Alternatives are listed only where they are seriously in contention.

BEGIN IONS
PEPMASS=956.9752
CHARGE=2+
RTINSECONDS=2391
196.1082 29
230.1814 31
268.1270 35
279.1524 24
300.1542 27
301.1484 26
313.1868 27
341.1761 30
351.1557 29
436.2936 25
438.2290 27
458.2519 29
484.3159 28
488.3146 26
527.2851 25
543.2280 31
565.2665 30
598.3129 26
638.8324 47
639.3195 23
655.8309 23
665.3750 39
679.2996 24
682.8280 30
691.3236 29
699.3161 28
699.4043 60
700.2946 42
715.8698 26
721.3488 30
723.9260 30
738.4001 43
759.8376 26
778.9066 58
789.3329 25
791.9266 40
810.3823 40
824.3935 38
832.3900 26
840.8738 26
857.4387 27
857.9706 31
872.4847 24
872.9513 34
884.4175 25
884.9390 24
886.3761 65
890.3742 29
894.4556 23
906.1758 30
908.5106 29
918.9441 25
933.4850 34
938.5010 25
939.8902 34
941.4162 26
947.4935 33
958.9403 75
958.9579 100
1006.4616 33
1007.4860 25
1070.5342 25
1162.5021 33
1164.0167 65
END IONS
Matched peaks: 700.2946: y6, 886.3761: y7, 699.4043: b6, 341.1761: b3-18, 908.5106: b8-18
Possible sequences:
1. TKEQVILNTWYGGEM[+15.9949]K | toss-up, 60%

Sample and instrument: Organism: Phocaeicola dorei CL02T00C15. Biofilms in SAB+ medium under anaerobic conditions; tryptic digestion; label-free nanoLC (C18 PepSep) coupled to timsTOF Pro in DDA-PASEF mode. Experimental condition: strain: CL02T00C15; medium: SAB+ broth. The proteins were cleaved with trypsin. The instrument was timsTOF Pro.